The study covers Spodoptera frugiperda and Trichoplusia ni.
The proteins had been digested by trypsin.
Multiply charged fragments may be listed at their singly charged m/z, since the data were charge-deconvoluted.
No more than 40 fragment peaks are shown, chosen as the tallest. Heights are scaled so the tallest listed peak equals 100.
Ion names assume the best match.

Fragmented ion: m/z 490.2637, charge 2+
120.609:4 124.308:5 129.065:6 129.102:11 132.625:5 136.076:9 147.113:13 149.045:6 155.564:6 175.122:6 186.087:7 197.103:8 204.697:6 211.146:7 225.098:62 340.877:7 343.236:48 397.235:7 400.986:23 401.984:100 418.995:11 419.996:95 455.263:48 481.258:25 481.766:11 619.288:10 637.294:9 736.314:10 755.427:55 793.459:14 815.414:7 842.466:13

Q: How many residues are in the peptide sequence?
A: It contains 9 residues.

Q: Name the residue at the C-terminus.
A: That is lysine (K).

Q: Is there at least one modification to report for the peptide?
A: Modifications to report: none.

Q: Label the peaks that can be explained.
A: {"y1+": 147.113, "y3+": 343.236, "y7+": 755.427, "y8+": 842.466, "b2+": 225.098, "b6+": 637.294, "y1-H2O+": 129.102, "b6-H2O+": 619.288, "b8-H2O+": 815.414, "a2+": 197.103, "precursor-H2O++": 481.258}

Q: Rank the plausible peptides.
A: HSPDSLPVK [95%]

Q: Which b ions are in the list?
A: b2 and b6.

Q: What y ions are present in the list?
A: y1, y3, y7 and y8.

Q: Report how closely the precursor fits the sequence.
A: The error is -0.6 ppm relative to the theoretical m/z of 490.2640.